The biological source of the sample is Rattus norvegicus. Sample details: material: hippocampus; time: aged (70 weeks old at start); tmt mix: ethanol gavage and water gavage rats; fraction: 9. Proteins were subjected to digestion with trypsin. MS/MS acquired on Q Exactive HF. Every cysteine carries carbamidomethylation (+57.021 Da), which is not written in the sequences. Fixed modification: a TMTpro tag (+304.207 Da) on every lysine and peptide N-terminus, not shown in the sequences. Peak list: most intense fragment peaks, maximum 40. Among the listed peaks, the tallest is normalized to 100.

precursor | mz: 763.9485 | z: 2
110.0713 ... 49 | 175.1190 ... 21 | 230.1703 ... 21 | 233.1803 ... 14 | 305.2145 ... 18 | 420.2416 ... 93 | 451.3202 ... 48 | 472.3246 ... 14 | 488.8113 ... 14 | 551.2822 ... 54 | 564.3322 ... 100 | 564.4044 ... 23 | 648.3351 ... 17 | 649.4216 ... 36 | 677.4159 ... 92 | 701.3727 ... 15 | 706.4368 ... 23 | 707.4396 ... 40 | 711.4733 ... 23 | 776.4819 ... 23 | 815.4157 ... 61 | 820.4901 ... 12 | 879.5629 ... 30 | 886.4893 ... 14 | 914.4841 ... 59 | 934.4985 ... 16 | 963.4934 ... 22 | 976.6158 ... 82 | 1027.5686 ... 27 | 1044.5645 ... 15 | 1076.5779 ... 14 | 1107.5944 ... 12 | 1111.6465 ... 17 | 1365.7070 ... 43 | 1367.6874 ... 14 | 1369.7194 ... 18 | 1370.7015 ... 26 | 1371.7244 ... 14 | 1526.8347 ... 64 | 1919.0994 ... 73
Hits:
1. DMPPAFIK | 0.99
Formula: C59[13C]14H117N11[15N]4O17S
Monoisotopic mass: 1525.8824 Da
Mass error: +0.1 ppm
Explained intensity: 32%
Cleavages seen: 6 of 7
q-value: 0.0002
From protein: Vinculin (Vcl, P85972)
Protein positions: 73-80
Taxon: Rattus norvegicus
Peaks accounted for: b1 (420.2416), y6 (976.6158), b2 (551.2822), y1 (451.3202), y5 (879.5629), y3 (711.4733), y2 (564.4044), b6 (963.4934), tag ion (305.2145), b3 (648.3351), y6^2+ (488.8113), b7 (1076.5779)